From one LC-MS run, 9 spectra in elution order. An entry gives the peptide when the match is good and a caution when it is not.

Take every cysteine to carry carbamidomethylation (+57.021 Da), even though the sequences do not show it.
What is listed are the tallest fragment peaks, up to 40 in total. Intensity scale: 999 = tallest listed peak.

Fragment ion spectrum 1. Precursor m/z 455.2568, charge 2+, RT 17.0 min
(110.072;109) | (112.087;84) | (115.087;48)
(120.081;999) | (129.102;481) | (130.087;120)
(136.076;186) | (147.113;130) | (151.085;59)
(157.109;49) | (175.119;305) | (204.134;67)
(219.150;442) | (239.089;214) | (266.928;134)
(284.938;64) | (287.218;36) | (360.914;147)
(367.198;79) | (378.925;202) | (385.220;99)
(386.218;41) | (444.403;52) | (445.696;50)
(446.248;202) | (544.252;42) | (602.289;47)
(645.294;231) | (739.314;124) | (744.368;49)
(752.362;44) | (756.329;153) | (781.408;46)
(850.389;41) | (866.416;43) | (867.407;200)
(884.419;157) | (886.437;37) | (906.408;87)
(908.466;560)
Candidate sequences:
1) KTAELYGK | favoured, 80%
2) other | outside chance, 20%
Interpreted peaks:
(110.072;109) <n/a> | (112.087;84) <n/a> | (115.087;48) <n/a>
(120.081;999) <n/a> | (129.102;481) <y1-H2O> | (130.087;120) <y1-NH3>
(136.076;186) <Y immonium> | (147.113;130) <y1> | (151.085;59) <n/a>
(157.109;49) <n/a> | (175.119;305) <n/a> | (204.134;67) <y2>
(219.150;442) <n/a> | (239.089;214) <n/a> | (266.928;134) <n/a>
(284.938;64) <n/a> | (287.218;36) <n/a> | (360.914;147) <n/a>
(367.198;79) <y3> | (378.925;202) <n/a> | (385.220;99) <n/a>
(386.218;41) <n/a> | (444.403;52) <n/a> | (445.696;50) <n/a>
(446.248;202) <precursor-H2O²⁺> | (544.252;42) <n/a> | (602.289;47) <n/a>
(645.294;231) <n/a> | (739.314;124) <n/a> | (744.368;49) <n/a>
(752.362;44) <n/a> | (756.329;153) <n/a> | (781.408;46) <y7>
(850.389;41) <n/a> | (866.416;43) <n/a> | (867.407;200) <n/a>
(884.419;157) <n/a> | (886.437;37) <n/a> | (906.408;87) <n/a>
(908.466;560) <n/a>

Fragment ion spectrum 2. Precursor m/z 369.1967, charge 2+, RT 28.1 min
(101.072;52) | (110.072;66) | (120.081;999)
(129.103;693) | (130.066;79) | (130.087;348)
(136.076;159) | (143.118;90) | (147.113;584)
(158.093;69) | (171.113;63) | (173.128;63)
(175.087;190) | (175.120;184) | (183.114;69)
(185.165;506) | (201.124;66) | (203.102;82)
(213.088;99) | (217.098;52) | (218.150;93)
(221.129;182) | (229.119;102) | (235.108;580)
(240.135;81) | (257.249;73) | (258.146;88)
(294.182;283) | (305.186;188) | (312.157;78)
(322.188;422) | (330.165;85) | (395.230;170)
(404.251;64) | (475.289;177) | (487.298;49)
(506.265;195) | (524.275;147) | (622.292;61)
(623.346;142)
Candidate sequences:
1) DFAVSAK | probable, 90%
Interpreted peaks:
(101.072;52) <n/a> | (110.072;66) <n/a> | (120.081;999) <F immonium>
(129.103;693) <y1-H2O> | (130.066;79) <n/a> | (130.087;348) <y1-NH3>
(136.076;159) <n/a> | (143.118;90) <n/a> | (147.113;584) <y1>
(158.093;69) <n/a> | (171.113;63) <n/a> | (173.128;63) <n/a>
(175.087;190) <n/a> | (175.120;184) <n/a> | (183.114;69) <n/a>
(185.165;506) <n/a> | (201.124;66) <y2-NH3> | (203.102;82) <n/a>
(213.088;99) <n/a> | (217.098;52) <n/a> | (218.150;93) <y2>
(221.129;182) <n/a> | (229.119;102) <n/a> | (235.108;580) <a2>
(240.135;81) <internal-AVS-H2O> | (257.249;73) <n/a> | (258.146;88) <internal-AVS>
(294.182;283) <n/a> | (305.186;188) <y3> | (312.157;78) <n/a>
(322.188;422) <n/a> | (330.165;85) <n/a> | (395.230;170) <n/a>
(404.251;64) <y4> | (475.289;177) <y5> | (487.298;49) <n/a>
(506.265;195) <n/a> | (524.275;147) <n/a> | (622.292;61) <n/a>
(623.346;142) <n/a>

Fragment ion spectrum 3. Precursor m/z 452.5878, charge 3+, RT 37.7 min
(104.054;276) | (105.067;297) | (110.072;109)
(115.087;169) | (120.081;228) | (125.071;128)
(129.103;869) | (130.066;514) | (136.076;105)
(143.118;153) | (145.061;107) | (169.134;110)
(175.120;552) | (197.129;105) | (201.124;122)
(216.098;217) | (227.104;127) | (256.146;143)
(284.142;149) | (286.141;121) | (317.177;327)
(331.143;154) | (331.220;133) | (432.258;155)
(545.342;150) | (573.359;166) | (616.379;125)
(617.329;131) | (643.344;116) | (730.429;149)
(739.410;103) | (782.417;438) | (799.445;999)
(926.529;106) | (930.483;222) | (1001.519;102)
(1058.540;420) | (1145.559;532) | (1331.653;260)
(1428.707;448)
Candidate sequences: unassigned
Seems to contain ions of: SCKPWSGAMPEIERR [z=4] - 175.120 -> y1, 331.220 -> y2, 799.445 -> y6, 930.483 -> y7, 1001.519 -> y8, 1058.540 -> y9, 1331.653 -> y11, 1428.707 -> y12

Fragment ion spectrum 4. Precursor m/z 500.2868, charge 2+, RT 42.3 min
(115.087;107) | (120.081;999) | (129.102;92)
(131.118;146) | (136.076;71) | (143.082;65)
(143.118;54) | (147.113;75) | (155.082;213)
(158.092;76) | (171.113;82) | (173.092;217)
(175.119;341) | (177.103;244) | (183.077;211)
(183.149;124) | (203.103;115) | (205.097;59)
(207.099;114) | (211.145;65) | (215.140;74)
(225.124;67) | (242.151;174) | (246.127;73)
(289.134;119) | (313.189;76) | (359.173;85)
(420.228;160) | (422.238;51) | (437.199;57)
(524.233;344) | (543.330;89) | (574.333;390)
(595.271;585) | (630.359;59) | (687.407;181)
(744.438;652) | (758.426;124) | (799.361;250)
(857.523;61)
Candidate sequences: unknown

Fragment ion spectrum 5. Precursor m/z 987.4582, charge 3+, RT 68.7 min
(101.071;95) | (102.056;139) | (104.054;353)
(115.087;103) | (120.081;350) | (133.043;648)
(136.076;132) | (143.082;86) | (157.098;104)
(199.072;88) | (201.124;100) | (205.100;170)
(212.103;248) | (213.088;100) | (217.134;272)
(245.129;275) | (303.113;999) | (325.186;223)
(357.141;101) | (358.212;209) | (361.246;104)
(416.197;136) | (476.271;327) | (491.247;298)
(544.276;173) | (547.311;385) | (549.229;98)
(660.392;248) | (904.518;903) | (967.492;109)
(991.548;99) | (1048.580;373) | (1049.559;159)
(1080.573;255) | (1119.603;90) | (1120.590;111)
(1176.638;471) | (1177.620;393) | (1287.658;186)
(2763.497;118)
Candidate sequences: not identified
Seems to contain ions of: AACIFDNEEVGSETMQGAGSPFLADTLK [z=3] - 143.082 -> b2, 303.113 -> b3, 361.246 -> y3, 416.197 -> b4, 476.271 -> y4, 547.311 -> y5, 660.392 -> y6, 904.518 -> y8, 991.548 -> y9, 1119.603 -> y11

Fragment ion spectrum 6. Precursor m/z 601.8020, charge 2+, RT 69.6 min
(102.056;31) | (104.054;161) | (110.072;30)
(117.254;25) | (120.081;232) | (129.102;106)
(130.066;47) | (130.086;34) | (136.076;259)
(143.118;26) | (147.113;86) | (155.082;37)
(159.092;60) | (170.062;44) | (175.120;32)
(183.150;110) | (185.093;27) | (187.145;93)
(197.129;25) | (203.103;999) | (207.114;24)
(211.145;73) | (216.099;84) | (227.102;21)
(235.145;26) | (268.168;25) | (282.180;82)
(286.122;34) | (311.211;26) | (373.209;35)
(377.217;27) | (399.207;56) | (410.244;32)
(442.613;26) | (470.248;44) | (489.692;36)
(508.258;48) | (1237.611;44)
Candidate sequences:
1) MGPLAALTGGMPS | favoured, 75%
2) other | outside chance, 25%
Interpreted peaks:
(102.056;31) <n/a> | (104.054;161) <M immonium> | (110.072;30) <n/a>
(117.254;25) <n/a> | (120.081;232) <n/a> | (129.102;106) <n/a>
(130.066;47) <n/a> | (130.086;34) <n/a> | (136.076;259) <n/a>
(143.118;26) <n/a> | (147.113;86) <n/a> | (155.082;37) <internal-GP>
(159.092;60) <n/a> | (170.062;44) <n/a> | (175.120;32) <n/a>
(183.150;110) <internal-PL-CO> | (185.093;27) <y2-H2O> | (187.145;93) <n/a>
(197.129;25) <n/a> | (203.103;999) <y2> | (207.114;24) <n/a>
(211.145;73) <internal-PL> | (216.099;84) <internal-TGG> | (227.102;21) <n/a>
(235.145;26) <n/a> | (268.168;25) <internal-GPL> | (282.180;82) <internal-PLA>
(286.122;34) <b3> | (311.211;26) <n/a> | (373.209;35) <n/a>
(377.217;27) <n/a> | (399.207;56) <b4> | (410.244;32) <n/a>
(442.613;26) <n/a> | (470.248;44) <b5> | (489.692;36) <n/a>
(508.258;48) <n/a> | (1237.611;44) <n/a>

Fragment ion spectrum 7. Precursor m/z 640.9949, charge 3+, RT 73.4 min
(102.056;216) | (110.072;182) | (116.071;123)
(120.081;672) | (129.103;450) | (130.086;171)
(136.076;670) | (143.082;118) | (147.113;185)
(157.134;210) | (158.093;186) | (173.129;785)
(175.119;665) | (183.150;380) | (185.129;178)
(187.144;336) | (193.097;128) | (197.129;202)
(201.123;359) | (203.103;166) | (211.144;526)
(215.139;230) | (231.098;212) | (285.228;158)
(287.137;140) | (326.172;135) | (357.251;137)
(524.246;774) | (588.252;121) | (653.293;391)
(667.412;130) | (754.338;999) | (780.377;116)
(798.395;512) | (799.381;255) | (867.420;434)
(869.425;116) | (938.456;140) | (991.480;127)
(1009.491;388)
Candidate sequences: no reliable match
Seems to contain ions of: LTEEDPLIAALTEGYER [z=3] - 175.119 -> y1, 215.139 -> b2, 524.246 -> y4, 588.252 -> b5, 653.293 -> y5, 754.338 -> y6, 867.420 -> y7, 938.456 -> y8, 1009.491 -> y9

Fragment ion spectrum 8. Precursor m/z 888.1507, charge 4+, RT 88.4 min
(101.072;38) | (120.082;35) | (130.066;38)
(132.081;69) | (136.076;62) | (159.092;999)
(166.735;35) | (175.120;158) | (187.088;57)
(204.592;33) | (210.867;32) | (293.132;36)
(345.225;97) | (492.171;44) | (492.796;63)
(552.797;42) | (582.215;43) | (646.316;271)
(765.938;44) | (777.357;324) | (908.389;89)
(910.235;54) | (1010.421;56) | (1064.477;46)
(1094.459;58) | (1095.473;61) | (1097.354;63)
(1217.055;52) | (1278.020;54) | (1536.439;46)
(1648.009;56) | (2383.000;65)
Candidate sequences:
1) GTWEQDGGTLMNQCTHGIDLLQWMMGEDAVR | uncertain, 60%
2) other | uncertain, 40%
Interpreted peaks:
(101.072;38) <Q immonium> | (120.082;35) <n/a> | (130.066;38) <n/a>
(132.081;69) <n/a> | (136.076;62) <n/a> | (159.092;999) <W immonium>
(166.735;35) <n/a> | (175.120;158) <y1> | (187.088;57) <n/a>
(204.592;33) <n/a> | (210.867;32) <n/a> | (293.132;36) <n/a>
(345.225;97) <y3> | (492.171;44) <n/a> | (492.796;63) <n/a>
(552.797;42) <n/a> | (582.215;43) <n/a> | (646.316;271) <y6>
(765.938;44) <n/a> | (777.357;324) <y7> | (908.389;89) <y8>
(910.235;54) <n/a> | (1010.421;56) <n/a> | (1064.477;46) <n/a>
(1094.459;58) <n/a> | (1095.473;61) <n/a> | (1097.354;63) <n/a>
(1217.055;52) <n/a> | (1278.020;54) <n/a> | (1536.439;46) <n/a>
(1648.009;56) <n/a> | (2383.000;65) <n/a>

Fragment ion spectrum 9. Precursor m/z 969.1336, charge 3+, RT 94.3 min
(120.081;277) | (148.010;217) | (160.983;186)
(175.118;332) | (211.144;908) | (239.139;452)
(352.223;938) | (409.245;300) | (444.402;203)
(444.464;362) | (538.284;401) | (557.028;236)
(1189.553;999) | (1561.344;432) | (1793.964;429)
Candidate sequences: not identified

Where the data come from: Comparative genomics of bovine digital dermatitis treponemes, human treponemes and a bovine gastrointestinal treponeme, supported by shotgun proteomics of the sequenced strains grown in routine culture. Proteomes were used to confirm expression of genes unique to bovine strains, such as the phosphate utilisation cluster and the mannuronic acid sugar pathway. Sample conditions: material: cell pellet. Cleaved with trypsin. Which instrument? Q Exactive.